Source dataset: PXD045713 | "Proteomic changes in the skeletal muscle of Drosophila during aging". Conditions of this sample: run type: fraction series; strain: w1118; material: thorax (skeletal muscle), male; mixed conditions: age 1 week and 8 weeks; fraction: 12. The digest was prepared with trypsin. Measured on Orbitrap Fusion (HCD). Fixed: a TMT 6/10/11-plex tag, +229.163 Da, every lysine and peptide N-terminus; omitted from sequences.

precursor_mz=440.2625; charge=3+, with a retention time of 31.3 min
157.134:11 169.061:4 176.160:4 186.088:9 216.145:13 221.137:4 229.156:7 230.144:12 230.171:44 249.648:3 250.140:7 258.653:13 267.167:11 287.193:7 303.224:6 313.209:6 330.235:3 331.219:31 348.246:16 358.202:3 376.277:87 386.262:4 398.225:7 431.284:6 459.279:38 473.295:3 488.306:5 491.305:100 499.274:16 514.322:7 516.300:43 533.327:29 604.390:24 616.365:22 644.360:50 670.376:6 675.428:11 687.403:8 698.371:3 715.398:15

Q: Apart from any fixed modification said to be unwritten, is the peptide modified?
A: No modifications to list.

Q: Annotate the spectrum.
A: 376.28 is y1; 491.31 is y2; 604.39 is y3; 675.43 is y4; 331.22 is b1; 459.28 is b2; 516.30 is b3; 644.36 is b4; 715.40 is b5; 473.30 is y2-H2O; 499.27 is b3-NH3; 698.37 is b5-NH3; 303.22 is a1; 431.28 is a2; 488.31 is a3; 616.37 is a4; 687.40 is a5; 186.09 is internal-QG; 230.17 is tag ion

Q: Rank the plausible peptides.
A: {"TQGQALDK": "99%"}

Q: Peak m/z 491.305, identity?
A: m/z 491.305 is identified as y2, representing the last 2 residues (DK), charge 1+.

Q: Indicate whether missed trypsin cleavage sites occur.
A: There are none.